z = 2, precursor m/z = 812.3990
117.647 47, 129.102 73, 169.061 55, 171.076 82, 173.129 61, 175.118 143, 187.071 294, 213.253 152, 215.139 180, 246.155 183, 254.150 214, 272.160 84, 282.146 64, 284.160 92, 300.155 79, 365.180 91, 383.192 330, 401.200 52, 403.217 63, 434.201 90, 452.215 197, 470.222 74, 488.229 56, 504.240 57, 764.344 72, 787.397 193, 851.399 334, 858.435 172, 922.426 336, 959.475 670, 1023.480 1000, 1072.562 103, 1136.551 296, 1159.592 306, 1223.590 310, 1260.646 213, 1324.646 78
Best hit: EGITSITASM[Oxidation]IEEAR
Estimated probability: 0.99
Elemental formula: C66H114N18O27S | Error: +0.8 ppm | Bond coverage: 10 of 14 | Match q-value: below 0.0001 | Measured neutral mass: 1622.783 Da | Stretches of unproven order: E1-G2, S9-I11
Fragment annotation:
* 169.061 = b2-H2O
* 175.118 = y1
* 187.071 = b2
* 215.139 = internal IT
* 246.155 = y2
* 272.160 = a3
* 282.146 = b3-H2O
* 300.155 = b3
* 383.192 = b4-H2O
* 401.200 = b4
* 403.217 = internal TSIT
* 470.222 = b5-H2O
* 488.229 = b5
* 504.240 = y4
* 787.397 = y7-CH4SO
* 851.399 = y7
* 858.435 = y8-CH4SO
* 922.426 = y8
* 959.475 = y9-CH4SO
* 1023.480 = y9
* 1072.562 = y10-CH4SO
* 1136.551 = y10
* 1159.592 = y11-CH4SO
* 1223.590 = y11
* 1260.646 = y12-CH4SO
* 1324.646 = y12

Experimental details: The material is from Microbacterium sp. Experimental condition: strain: HG3. Peptides were produced with trypsin as the protease. Data were collected on Q Exactive HF.